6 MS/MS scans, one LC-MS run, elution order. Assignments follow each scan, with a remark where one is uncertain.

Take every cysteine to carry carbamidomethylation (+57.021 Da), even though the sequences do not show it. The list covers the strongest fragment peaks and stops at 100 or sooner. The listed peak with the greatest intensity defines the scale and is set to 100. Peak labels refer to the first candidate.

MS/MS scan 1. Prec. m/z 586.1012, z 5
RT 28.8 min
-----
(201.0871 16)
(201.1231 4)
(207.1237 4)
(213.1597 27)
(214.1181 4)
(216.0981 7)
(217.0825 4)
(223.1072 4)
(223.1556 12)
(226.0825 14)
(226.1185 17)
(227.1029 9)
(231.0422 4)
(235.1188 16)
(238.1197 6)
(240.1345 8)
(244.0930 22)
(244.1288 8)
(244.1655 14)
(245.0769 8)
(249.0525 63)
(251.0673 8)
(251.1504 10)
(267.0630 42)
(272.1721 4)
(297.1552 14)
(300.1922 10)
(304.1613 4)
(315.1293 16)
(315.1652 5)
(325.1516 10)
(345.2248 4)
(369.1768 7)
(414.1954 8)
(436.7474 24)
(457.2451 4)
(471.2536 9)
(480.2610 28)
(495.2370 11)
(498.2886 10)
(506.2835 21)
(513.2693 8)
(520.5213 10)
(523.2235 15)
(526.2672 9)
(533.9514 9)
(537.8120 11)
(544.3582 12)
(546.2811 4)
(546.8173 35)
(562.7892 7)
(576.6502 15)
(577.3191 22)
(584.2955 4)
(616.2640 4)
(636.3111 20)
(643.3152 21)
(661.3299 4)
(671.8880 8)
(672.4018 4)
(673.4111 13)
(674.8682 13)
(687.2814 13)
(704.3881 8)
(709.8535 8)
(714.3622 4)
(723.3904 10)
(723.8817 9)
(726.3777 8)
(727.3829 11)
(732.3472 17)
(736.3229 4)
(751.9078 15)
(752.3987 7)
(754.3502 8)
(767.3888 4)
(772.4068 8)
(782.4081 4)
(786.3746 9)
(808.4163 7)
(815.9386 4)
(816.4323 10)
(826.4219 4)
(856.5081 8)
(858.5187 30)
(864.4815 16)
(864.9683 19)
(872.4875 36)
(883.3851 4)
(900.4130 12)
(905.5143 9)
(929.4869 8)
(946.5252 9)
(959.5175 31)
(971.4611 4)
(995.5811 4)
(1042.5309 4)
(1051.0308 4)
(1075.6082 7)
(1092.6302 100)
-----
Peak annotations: y4 = 544.3582; y5 +E = 673.4111; y7 +GK = 858.5187; y8 +H = 995.5811; y8 2+ = 498.2886; y9 +P = 1092.6302; y9 2+ = 546.8173; y11 2+ +HI = 671.8880; y14 2+ +SSN = 815.9386; y15 2+ +P = 864.4815; y15 3+ = 576.6502; b4 = 414.1954; b5 +V = 513.2693; b6 +A = 584.2955; y9-NH3 = 1075.6082; y9-H2O 2+ = 537.8120; AEN internal = 315.1293; ADK internal = 315.1652; PSSNH internal = 523.2235; PSSNHI internal = 636.3111
Sequence: VAENVADKNEEPSSNHIPHGKEQIKR [0.90]
Mods: none | Calculated monoisotopic mass: 2925.4693 Da

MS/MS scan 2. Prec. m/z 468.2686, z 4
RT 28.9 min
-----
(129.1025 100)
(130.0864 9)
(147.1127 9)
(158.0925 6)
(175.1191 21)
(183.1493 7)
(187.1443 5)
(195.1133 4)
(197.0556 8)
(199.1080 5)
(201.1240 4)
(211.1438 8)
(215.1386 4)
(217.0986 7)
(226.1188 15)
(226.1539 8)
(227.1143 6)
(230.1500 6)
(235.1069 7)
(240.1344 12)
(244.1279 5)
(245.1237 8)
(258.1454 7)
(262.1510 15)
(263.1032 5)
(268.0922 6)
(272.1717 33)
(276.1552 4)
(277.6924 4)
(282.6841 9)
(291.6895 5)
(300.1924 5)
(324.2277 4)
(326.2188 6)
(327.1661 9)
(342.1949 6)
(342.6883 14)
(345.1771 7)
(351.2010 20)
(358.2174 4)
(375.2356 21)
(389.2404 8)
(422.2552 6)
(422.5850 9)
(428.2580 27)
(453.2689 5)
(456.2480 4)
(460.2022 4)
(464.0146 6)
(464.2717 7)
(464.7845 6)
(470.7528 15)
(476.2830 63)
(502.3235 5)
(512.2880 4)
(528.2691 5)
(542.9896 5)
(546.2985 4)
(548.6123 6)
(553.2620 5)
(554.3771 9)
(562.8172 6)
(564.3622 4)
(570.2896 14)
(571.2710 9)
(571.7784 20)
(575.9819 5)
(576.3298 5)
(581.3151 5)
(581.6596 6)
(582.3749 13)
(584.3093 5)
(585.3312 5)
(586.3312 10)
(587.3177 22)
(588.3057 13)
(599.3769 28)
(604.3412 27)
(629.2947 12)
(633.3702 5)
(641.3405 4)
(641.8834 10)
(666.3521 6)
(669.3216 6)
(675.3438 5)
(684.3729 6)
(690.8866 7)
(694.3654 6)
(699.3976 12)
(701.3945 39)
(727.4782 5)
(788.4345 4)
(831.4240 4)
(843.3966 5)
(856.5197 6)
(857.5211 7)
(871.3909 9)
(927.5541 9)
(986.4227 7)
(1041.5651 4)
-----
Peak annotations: y1 +R = 175.1191; y2 +S = 262.1510; y3 +L = 375.2356; y4 +T = 476.2830; y5 +Q = 604.3412; y6 +P = 701.3945; y6 2+ = 351.2010; y11 2+ = 641.8834; y11 3+ = 428.2580; y12 2+ +D = 699.3976; b2 +KD = 244.1279; b3 +T = 345.1771; b10 2+ = 585.3312; y1-NH3 = 158.0925; y2-NH3 = 245.1237; y5-H2O = 586.3312; y5-NH3 = 587.3177; y6-NH3 = 684.3729; y6-H2O 2+ = 342.1949; y6-NH3 2+ = 342.6883; y11-NH3 2+ = 633.3702; y12-NH3 2+ = 690.8866; b2-H2O = 226.1188; b3-H2O = 327.1661; b4-NH3 = 456.2480; b5-H2O = 570.2896; b5-NH3 = 571.2710; b10-H2O 2+ = 576.3298; parent-NH3 4+ = 464.0146; LP-CO internal = 183.1493; TL-CO internal = 187.1443; LS internal = 201.1240; LP internal = 211.1438; TL internal = 215.1386; PK internal = 226.1539; TK internal = 230.1500; DTKD internal = 460.2022
Sequence: KDTKDSRPKLPQTLSR [0.99]
Mods: none | Calculated monoisotopic mass: 1869.0432 Da

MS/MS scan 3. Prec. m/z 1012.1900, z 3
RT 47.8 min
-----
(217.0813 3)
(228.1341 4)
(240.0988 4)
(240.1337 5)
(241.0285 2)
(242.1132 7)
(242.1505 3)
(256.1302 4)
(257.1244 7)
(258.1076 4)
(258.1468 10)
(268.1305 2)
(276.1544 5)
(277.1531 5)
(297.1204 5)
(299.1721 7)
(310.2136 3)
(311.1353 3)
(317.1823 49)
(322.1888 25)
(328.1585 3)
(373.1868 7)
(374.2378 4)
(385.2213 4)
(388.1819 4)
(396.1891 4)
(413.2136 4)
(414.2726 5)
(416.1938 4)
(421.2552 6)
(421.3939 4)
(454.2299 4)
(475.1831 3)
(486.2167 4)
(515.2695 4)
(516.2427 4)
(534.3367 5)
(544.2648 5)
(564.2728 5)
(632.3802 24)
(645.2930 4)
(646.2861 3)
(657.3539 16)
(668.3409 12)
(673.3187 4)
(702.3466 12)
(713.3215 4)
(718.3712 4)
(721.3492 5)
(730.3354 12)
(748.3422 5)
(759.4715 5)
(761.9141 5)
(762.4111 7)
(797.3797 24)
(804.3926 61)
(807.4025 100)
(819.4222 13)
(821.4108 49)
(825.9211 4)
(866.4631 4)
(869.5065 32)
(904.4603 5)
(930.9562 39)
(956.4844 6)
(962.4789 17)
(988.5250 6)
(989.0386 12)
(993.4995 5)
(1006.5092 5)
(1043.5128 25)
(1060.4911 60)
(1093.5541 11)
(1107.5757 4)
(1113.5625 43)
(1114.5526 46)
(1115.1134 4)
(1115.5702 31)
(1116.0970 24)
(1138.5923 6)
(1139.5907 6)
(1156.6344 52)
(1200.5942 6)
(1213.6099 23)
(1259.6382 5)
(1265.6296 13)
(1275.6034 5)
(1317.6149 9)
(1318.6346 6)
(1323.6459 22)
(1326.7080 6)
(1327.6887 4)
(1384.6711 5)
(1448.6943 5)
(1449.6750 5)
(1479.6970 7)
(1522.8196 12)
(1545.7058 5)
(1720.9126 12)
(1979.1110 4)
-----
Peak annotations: y2 +EK = 276.1544; y6 = 718.3712; y7 +T = 819.4222; y8 +H = 956.4844; y9 +S = 1043.5128; y10 +A = 1114.5526; y11 +V = 1213.6099; y12 +I = 1326.7080; y14 +PV = 1522.8196; y14 2+ = 761.9141; y16 +PT = 1720.9126; y19 2+ +PAS = 988.5250; y22 2+ +DGK = 1138.5923; y24 2+ +EL = 1259.6382; b4 = 388.1819; b5 +Q = 516.2427; b6 +E = 645.2930; y2-H2O = 258.1468; b3-H2O = 242.1132; y14 2+ M+1 = 762.4111
Sequence: STAQQELDGKPASPTPVIVASHTANKEEK selected as M+1 [0.90]
Mods: none | Calculated monoisotopic mass: 3032.5415 Da

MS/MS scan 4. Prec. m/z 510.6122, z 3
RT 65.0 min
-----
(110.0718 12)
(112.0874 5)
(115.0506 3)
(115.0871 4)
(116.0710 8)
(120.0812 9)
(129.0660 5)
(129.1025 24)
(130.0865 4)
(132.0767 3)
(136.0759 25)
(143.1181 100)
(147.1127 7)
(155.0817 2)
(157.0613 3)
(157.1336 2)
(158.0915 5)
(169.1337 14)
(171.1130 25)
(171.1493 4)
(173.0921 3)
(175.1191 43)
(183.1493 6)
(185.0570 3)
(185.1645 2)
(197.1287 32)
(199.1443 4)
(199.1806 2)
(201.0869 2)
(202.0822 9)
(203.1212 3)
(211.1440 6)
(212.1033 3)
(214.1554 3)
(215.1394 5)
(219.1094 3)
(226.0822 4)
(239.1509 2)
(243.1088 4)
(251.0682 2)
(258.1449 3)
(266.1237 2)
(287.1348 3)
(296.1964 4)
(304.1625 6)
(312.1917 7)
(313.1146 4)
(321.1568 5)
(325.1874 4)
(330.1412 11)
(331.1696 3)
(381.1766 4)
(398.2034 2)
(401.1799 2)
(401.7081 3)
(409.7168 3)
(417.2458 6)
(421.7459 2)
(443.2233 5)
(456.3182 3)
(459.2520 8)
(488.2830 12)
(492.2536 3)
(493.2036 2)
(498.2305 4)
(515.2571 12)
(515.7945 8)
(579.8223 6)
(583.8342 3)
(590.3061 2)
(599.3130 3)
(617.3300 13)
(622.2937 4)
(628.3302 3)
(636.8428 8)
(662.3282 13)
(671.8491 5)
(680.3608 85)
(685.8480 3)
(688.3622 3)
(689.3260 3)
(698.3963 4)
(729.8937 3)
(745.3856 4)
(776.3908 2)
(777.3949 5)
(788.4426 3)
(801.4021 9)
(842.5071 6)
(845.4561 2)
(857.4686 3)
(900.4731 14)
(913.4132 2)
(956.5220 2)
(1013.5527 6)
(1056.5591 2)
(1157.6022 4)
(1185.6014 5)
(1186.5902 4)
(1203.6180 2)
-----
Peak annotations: y1 +R = 175.1191; y2 +E = 304.1625; y4 +PN = 515.2571; y5 +F = 662.3282; y6 2+ +R = 409.7168; y7 2+ +V = 459.2520; y8 2+ +I = 515.7945; y9 2+ +Q = 579.8223; y10 2+ +N = 636.8428; y11 2+ +S = 680.3608; y12 2+ +V = 729.8937; b2 +AV = 171.1130; b3 +S = 258.1449; y1-NH3 = 158.0915; y2-NH3 = 287.1348; y3-NH3 = 401.1799; y4-NH3 = 498.2305; y6-NH3 = 801.4021; y7-NH3 = 900.4731; y8-NH3 = 1013.5527; y10-NH3 2+ = 628.3302; y11-NH3 2+ = 671.8491; a2 = 143.1181; SN internal = 202.0822; PN internal = 212.1033; NQ internal = 243.1088; SNQ internal = 330.1412; SNQI internal = 443.2233; R-NH3 immonium = 112.0874; F immonium = 120.0812
Sequence: AVSNQIVRFPNER [0.99]
Mods: none | Calculated monoisotopic mass: 1528.8110 Da

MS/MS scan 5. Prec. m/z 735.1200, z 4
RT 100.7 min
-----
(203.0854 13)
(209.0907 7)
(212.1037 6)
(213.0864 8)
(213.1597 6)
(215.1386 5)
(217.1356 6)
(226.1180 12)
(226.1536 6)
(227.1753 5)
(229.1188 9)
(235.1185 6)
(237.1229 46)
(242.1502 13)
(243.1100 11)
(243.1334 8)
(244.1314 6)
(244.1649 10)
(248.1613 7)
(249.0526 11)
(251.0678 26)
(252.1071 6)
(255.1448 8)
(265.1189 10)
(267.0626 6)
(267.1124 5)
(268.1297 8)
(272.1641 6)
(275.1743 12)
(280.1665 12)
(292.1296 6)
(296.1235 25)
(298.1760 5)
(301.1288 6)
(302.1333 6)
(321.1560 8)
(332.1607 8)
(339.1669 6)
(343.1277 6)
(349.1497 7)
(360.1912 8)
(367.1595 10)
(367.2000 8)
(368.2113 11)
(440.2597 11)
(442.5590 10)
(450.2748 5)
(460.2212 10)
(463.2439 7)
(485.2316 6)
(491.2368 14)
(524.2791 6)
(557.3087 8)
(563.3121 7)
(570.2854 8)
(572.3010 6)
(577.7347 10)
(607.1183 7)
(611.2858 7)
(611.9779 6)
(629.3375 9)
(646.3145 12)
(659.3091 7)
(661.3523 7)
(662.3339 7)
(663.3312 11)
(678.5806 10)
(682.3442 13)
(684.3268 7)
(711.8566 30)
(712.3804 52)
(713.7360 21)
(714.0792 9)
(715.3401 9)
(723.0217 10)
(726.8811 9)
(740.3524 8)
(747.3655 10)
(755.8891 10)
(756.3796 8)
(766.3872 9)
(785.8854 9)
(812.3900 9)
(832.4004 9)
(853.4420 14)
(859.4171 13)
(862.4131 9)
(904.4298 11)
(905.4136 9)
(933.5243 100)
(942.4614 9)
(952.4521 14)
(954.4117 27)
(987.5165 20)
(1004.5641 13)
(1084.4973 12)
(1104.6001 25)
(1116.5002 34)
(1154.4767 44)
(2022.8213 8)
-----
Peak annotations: y4 = 440.2597; y7 2+ +PPT = 368.2113; y9 +PT = 933.5243; y10 +A = 1004.5641; y15 2+ = 712.3804; y16 2+ +S = 755.8891; b7 = 682.3442; y2-NH3 = 255.1448; y5-NH3 = 524.2791; y10-NH3 = 987.5165; y16-NH3 2+ = 747.3655; b2-H2O = 209.0907; b3-H2O = 296.1235; b4-H2O = 367.1595; PAG internal = 226.1180; PSI-H2O internal = 280.1665; PSI internal = 298.1760; PAY internal = 332.1607; PTPA internal = 367.2000; PAYQ internal = 460.2212; PAGGHA internal = 491.2368
Sequence: EPSAPSIPTPAYQSSPAGGHAPTPPTPAPR selected as M+1 [0.60]

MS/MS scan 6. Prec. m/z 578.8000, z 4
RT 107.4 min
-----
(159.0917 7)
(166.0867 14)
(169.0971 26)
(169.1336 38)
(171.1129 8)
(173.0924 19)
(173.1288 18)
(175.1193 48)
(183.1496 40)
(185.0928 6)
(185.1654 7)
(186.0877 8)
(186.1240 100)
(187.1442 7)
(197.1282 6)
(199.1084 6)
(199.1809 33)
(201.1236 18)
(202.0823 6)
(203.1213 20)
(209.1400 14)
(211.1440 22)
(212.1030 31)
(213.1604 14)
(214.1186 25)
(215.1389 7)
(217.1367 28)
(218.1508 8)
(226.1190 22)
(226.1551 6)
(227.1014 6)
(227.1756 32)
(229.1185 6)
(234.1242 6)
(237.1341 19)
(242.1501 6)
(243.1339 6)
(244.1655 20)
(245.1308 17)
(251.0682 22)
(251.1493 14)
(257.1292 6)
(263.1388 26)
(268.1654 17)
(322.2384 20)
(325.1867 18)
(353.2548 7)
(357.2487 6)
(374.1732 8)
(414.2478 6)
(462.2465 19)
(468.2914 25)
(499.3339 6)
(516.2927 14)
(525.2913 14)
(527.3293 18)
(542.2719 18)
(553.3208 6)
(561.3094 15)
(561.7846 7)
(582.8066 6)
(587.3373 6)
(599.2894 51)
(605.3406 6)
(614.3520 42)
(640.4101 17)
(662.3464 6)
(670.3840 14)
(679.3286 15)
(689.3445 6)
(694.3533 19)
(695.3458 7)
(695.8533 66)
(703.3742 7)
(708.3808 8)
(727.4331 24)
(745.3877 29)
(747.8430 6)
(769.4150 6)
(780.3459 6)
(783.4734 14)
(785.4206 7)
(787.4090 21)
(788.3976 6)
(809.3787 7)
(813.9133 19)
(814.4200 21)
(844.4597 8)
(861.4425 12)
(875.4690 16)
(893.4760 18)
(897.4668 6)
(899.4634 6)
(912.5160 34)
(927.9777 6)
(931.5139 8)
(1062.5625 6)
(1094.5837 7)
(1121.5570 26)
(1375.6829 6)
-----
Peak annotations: y1 +R = 175.1193; y5 = 553.3208; y8 +PGW = 893.4760; y9 2+ +R = 525.2913; y10 2+ +D = 582.8066; y12 2+ +PE = 695.8533; y13 2+ +V = 745.3877; y14 2+ +H = 813.9133; y16 2+ +N(+0.98)L = 927.9777; b2 +NV = 214.1186; a2 = 186.1240; GAI internal = 242.1501; W immonium = 159.0917; y14 2+ M+1 = 814.4200
Sequence: NVFPN(+0.98)LHVPEDRPGWHGAIR [0.90]; NVFPNLHVPEDRPGWHGAIR selected as M+1 [0.05]
Either deamidation, or the instrument picked a heavier isotope.
Mods: deamidation on N5 | Calculated monoisotopic mass: 2311.1610 Da

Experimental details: The sample comes from Homo sapiens. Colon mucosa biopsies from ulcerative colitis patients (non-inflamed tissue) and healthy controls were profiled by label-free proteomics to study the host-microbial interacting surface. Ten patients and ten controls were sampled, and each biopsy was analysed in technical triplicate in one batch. The sample: material: colon mucosa biopsy (sigmoid); clinical group: ulcerative colitis (non-inflamed tissue); method: nanoLC C18, Q Exactive Plus, positive DDA, label-free. Digestion enzyme: trypsin. The spectra were recorded with HCD fragmentation.